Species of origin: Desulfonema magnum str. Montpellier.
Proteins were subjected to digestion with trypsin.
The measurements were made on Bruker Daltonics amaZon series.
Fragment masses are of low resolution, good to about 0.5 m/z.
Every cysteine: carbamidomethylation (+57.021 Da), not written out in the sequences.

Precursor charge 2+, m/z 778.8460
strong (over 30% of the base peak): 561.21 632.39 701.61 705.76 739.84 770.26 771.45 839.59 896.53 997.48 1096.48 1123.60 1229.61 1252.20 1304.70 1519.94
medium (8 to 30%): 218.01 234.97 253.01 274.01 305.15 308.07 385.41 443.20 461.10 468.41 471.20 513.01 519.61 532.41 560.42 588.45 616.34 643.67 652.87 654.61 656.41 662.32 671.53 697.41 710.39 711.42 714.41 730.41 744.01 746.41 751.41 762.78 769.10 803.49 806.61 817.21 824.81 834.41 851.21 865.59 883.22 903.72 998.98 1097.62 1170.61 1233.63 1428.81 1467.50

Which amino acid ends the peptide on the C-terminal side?
Lysine (K)

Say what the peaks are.
234.97 [b2-H2O] | 253.01 [b2] | 305.15 [y3] | 443.20 [b4-H2O] | 461.10 [b4] | 532.41 [a5] | 560.42 [b5] | 652.87 [y13^2] | 654.61 [y6] | 710.39 [y14^2] | 751.41 [y7-NH3] | 770.26 [p-H2O^2] | 839.59 [y8] | 896.53 [y9] | 997.48 [y10] | 1096.48 [y11] | 1097.62 [y11 isotope] | 1123.60 [b11] | 1233.63 [y12] | 1304.70 [y13]

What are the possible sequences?
HDAHVTGANGYEASK
Confidence in the match: 0.99
Other candidates: -

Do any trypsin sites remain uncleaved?
The peptide contains none.

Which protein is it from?
Malate dehydrogenase (mdh1, A0A975BMF4), residues 55 to 69.

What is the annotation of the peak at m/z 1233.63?
The ion observed at m/z 1233.63 is y12. It represents the last 12 residues (HVTGANGYEASK), charge 1+.